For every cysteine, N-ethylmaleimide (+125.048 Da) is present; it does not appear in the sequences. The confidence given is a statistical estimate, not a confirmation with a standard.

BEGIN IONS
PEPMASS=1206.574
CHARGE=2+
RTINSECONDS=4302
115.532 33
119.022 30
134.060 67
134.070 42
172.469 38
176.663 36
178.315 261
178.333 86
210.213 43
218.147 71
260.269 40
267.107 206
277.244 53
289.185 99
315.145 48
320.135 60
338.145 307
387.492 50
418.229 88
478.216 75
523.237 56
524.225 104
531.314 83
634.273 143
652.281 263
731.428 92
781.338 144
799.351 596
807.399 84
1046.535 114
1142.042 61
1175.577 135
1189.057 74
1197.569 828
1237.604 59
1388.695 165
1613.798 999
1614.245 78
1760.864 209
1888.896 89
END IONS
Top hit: EHAWQFPQGGVEGEESLLEAAK
Confidence: low
Alternatives: EHAWQFPQGGVEGEESLIEAAK - very low
Assigned peaks under the best match: y2 (218.147); y3 (289.185); y4 (418.229); y5 (531.314); y7 (731.428); y10 (1046.535); y11 (1175.577); y14 (1388.695); y16 (1613.798); y16^2+ (807.399); y17 (1760.864); y18 (1888.896); y21^2+ (1142.042); b2 (267.107); b3 (338.145); b4 (524.225); b5 (652.281); b6 (799.351); b3-H2O (320.135); b5-H2O (634.273); b6-H2O (781.338); precursor-H2O^2+ (1197.569); WQ internal (315.145); HAWQ internal (523.237)

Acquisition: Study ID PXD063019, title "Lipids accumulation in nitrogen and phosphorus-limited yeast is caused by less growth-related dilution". Organisms in this study: Yarrowia lipolytica and Rhodotorula toruloides. Experimental condition: strain: IFO0880; material: cells; method: label-free data-dependent acquisition, Orbitrap Fusion Lumos. The peptides come from proteins digested with trypsin. The peptide ions were fragmented by HCD.